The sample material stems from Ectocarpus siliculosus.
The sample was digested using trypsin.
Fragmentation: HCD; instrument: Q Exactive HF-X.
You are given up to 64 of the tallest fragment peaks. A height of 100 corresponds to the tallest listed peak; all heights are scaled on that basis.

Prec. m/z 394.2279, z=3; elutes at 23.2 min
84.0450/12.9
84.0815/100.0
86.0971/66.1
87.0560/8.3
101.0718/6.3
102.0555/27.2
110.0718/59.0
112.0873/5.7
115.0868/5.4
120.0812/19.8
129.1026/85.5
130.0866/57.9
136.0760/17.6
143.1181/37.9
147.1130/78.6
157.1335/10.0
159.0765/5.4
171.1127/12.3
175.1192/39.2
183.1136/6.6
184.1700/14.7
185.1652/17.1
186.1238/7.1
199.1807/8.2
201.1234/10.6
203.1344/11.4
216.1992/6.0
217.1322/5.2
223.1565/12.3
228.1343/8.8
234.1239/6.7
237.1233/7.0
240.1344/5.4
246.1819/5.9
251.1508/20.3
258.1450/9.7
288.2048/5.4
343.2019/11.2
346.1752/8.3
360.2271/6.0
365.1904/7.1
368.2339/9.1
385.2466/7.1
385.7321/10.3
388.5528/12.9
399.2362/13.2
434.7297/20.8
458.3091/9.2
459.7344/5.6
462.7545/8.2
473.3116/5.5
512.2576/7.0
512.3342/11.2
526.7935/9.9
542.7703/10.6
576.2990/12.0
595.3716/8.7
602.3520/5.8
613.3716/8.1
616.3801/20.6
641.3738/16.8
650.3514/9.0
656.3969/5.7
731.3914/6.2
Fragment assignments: 84.08 immonium K-NH3; 129.10 y1-H2O; 147.11 y1; 86.10 immonium L/I; 110.07 immonium H; 130.09 y1-NH3; 102.06 immonium E; 434.73 y7²⁺; 84.05 immonium E-H2O; 388.55 precursor-NH3³⁺; 343.20 y3-NH3; 526.79 y9²⁺; 87.06 immonium N; 346.18 b6-NH3²⁺; 183.11 b2-NH3; 731.39 y6; 360.23 y3; 246.18 y2; 602.35 y5; 459.73 b8-NH3²⁺; 473.31 y4; 217.13 b4-NH3²⁺
Candidates:
1. KALHEEINVK, very strong, 99%
Mods: none; Elemental formula: C52H89N15O16; Theoretical neutral mass: 1179.6612 Da; Precursor mass error: +0.6 ppm; Share of listed intensity explained: 56%; Cleavages seen: 8 of 9; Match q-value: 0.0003; Protein match: Uncharacterized protein (Esi_0006_0221, D8LQP1); Residues: 222-231; Stretches of unproven order: A2-L3